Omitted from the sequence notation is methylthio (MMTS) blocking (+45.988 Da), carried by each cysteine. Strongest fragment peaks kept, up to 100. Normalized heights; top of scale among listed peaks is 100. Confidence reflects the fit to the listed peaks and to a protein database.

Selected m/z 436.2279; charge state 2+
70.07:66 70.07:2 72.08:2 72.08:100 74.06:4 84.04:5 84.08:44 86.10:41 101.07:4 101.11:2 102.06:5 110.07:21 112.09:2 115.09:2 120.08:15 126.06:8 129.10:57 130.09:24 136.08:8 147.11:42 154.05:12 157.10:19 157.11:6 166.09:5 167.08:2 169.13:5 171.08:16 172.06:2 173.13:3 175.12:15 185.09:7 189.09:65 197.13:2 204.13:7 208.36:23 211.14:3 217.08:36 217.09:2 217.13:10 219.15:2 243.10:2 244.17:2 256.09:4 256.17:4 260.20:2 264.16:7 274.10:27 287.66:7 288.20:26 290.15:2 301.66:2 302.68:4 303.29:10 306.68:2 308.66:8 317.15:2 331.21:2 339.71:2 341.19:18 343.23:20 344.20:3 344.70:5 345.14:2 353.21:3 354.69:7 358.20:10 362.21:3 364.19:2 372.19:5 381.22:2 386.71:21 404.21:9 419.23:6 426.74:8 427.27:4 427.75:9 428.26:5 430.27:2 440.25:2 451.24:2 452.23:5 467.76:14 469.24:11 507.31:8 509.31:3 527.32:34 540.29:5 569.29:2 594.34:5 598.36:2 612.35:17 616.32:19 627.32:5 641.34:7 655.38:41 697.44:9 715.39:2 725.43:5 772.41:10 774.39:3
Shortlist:
1) SEGAPSPVK (firm)
Modifications: none
Chemical formula: C37H62N10O14
Calculated monoisotopic mass: 870.4447 Da
Mass error: -4.0 ppm
Share of listed intensity explained: 54%
Cleavages seen: 6 of 8
Protein match: Protein ELYS (Ahctf1, Q8CJF7)
Residues: 1376-1384
Taxon: Mus musculus
Measured neutral mass: 870.441 Da
Order taken from the database: S1-E2, P7-V8
Peak assignments: imm(P) 70.07; imm(V) 72.08; imm(E-H2O) 84.04; imm(K-NH3) 84.08; imm(K) 101.11; imm(E) 102.06; y1-H2O 129.10; y1-NH3 130.09; y1 147.11; internal-PS-CO 157.10; internal-PS-H2O 167.08; internal-PV-CO 169.13; internal-PS 185.09; a2 189.09; internal-PV 197.13; b2 217.08; b3-H2O 256.09; y5++ 264.16; b3 274.10; a4 317.15; y3 343.23; b4 345.14; internal-PSPV 381.22; y4 430.27; y5-H2O 509.31; y5 527.32; y6 598.36; y7 655.38
Probably mixed in: KQDPPVTHDLR (3+, m/z 435.90): y1 175.12; y2 288.20; b3 372.19; b4 469.24; y4 540.29; y5 641.34

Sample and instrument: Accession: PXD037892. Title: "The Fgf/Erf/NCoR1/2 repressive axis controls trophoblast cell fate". The sample analysed here came from Mus musculus. Anti-FLAG M2 co-immunoprecipitation from nuclear extracts of Tbl1x-3xFlag trophoblast stem cells; on-bead trypsin/LysC digestion; nano RSLC coupled to Orbitrap Fusion Lumos or Q Exactive HF. Experimental condition: strain: TSGFP trophoblast stem cell line; material: trophoblast stem cells; genotype: Tbl1x-3xFlag overexpression; treatment: PD0325901; dose: 3 µM; extract: anti-FLAG co-immunoprecipitation of nuclear extract, on-bead digest; method: Q Exactive HF. The digestion used trypsin. The method of fragmentation was HCD.